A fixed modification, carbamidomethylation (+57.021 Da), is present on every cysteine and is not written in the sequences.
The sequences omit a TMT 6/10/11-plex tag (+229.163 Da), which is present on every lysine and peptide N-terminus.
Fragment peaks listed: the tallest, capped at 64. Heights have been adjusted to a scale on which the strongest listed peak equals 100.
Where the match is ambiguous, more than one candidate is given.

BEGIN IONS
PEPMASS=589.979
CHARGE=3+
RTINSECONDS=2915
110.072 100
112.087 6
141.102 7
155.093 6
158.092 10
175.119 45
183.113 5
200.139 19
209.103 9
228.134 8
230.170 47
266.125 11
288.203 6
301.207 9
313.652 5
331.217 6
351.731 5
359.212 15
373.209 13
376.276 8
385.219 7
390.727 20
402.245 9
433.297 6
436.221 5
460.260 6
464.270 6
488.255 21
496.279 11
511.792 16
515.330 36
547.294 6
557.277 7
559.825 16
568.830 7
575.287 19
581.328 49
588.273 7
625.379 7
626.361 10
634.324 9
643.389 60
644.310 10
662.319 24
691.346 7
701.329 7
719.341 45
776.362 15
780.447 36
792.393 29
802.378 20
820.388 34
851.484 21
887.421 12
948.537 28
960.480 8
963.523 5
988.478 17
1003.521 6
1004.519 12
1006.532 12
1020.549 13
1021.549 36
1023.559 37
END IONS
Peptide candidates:
  EESSGTPAHQLNLR (confidence 0.99)
Formula: C71[13C]4H123N22[15N]O26 | Theoretical neutral mass: 1766.9114 Da | Bonds covered: 13 of 13 | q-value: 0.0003 | From protein: Fermitin family homolog 2 (Fermt2, Q8CIB5) | Location: 411-424 | Taxon: Mus musculus | Stretches of unproven order: none
Fragment annotation: y1 175.119 | y2 288.203 | y3 402.245 | y4 515.330 | y5 643.389 | y6 780.447 | y6++ 390.727 | y7 851.484 | y8 948.537 | b1 359.212 | b2 488.255 | b3 575.287 | b4 662.319 | b5 719.341 | b6 820.388 | b8 988.478 | y1-NH3 158.092 | y3-NH3 385.219 | y5-NH3 626.361 | b3-H2O 557.277 | b4-H2O 644.310 | b5-H2O 701.329 | b6-H2O 802.378 | a1 331.217 | a2 460.260 | a3 547.294 | a4 634.324 | a5 691.346 | a6 792.393 | a8 960.480 | internal LN-CO 200.139 | internal AH 209.103 | internal LN 228.134 | internal HQ 266.125 | imm(H) 110.072 | imm(R-NH3) 112.087 | cleaved tag 230.170

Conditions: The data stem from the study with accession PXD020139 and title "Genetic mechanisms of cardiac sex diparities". The specimen is from Mus musculus. Conditions of this sample: material: heart; mixed conditions: sexes and strains or genotypes in one TMT set; fraction: 3. Cleaved with trypsin. Mass spectrometer Q Exactive HF, fragmentation HCD.